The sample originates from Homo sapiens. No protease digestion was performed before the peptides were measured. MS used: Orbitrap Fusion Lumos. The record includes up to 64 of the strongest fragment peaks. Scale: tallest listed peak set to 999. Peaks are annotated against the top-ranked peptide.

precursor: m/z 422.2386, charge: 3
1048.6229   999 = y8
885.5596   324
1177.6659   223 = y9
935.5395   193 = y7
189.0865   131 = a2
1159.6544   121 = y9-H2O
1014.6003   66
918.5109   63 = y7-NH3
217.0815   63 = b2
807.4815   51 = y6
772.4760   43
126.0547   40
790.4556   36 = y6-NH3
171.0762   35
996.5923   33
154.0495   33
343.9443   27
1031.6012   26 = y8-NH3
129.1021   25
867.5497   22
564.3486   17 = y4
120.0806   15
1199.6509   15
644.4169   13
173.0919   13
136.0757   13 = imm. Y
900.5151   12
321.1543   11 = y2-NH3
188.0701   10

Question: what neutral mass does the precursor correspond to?
It is 1263.694 Da, since (m/z − 1.00728) × 3 gives that value.

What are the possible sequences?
{"SELQSRLIRY": 0.99}

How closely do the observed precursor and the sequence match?
The deviation from the calculated m/z of 422.2385 is +0.3 ppm.

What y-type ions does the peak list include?
y4, y6, y7, y8 and y9.

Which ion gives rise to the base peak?
m/z 1048.6229, ion y8, the last 8 residues (LQSRLIRY), charge 1+.